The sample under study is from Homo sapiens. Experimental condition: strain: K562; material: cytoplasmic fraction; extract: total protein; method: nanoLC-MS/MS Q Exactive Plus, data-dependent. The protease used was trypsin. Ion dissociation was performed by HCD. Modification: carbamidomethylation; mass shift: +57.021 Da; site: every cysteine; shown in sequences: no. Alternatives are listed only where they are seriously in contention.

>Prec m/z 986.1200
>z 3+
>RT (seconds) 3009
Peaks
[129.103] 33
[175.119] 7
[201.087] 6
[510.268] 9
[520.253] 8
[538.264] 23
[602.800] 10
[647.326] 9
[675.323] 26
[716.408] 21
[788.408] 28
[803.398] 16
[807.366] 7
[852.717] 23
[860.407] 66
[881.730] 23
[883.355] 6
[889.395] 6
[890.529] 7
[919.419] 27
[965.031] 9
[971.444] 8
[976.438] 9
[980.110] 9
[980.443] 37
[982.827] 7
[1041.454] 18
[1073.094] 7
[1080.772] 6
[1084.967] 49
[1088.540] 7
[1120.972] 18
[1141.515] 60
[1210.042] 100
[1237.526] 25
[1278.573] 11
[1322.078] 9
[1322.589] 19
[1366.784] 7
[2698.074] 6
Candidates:
#1 AEISHHISSCDDRSCIEQDVVNQTR 0.90
Mods: only the fixed ones
Calculated mass: 2955.3199 Da
Precursor mass error: +6.2 ppm
Source protein: Gametocyte-specific factor 1 (GTSF1, Q8WW33)
Residues: 62-86
Species: Homo sapiens
Precursor neutral mass: 2955.338 Da
Matched peaks: [(1210.042, "y20++"), (860.407, "y14++"), (1141.515, "y19++"), (1084.967, "y18++"), (980.443, "prec-NH3+++"), (788.408, "b7"), (919.419, "y23+++"), (675.323, "b6"), (1237.526, "b11"), (538.264, "b5"), (881.730, "y22+++"), (716.408, "y6"), (1322.589, "y22++ isotope"), (1041.454, "y17++"), (1120.972, "b19++"), (1278.573, "y21++"), (510.268, "a5"), (647.326, "a6"), (1322.078, "y22++"), (980.110, "prec-H2O+++"), (520.253, "b5-H2O"), (1088.540, "y9"), (175.119, "y1"), (201.087, "b2")]